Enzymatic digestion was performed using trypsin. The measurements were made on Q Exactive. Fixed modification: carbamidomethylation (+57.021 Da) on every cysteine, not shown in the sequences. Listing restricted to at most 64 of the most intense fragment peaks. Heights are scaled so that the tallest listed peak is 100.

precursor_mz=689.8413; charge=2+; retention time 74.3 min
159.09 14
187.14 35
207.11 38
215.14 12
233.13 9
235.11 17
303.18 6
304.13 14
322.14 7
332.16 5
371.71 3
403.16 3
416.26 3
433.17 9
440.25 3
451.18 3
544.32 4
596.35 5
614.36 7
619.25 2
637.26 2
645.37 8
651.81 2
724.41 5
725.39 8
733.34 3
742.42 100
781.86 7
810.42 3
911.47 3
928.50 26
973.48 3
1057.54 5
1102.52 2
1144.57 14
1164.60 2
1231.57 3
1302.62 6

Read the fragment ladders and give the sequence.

Charge 2+ and m/z 689.8413 put the neutral mass of the precursor at 1377.668 Da.

y series, read from the C-terminus, beginning at water plus a proton (19.018):
y2 303.18: +284.16 = a gap consistent with Q + R
y3 416.26: +113.08 = L/I
y4 544.32: +128.06 = Q
y5 645.37: +101.05 = T
y6 742.42: +97.05 = P
y7 928.50: +186.08 = W
y8 1057.54: +129.04 = E
y9 1144.57: +87.03 = S
Difference between MH+ and the last y ion: 234.11 = a gap consistent with A + Y, or F + S, or H + P

The b ladder begins at 1.007 (a proton) and is read from the N-terminus:
b2 235.11: +234.10 = a gap consistent with A + Y, or F + S, or H + P
b3 322.14: +87.03 = S
b4 451.18: +129.04 = E
b5 637.26: +186.08 = W

Combined: [gap 234.10]SEWPTQL[gap 284.16]. These steps give only the mass of each gap. L is written for L/I.

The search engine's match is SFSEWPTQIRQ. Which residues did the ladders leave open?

Gap 234.10 -> SF (234.100)
Gap 284.16 -> RQ (284.160)
Its calculated mass is 1377.668 Da, and the precursor gives 1377.668.

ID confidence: 99%
Annotated peaks: immonium W at 159.09, a2 at 207.11, b2 at 235.11, y2 at 303.18, b3-H2O at 304.13, b3 at 322.14, y6^2 at 371.71, int. SEW at 403.16, y3 at 416.26, b4-H2O at 433.17, int. PTQI at 440.25, b4 at 451.18, y4 at 544.32, int. PTQIR at 596.35, b5-H2O at 619.25, b5 at 637.26, y5 at 645.37, y6-H2O at 724.41, y6-NH3 at 725.39, y6 at 742.42, y7-NH3 at 911.47, y7 at 928.50, y8 at 1057.54, y9 at 1144.57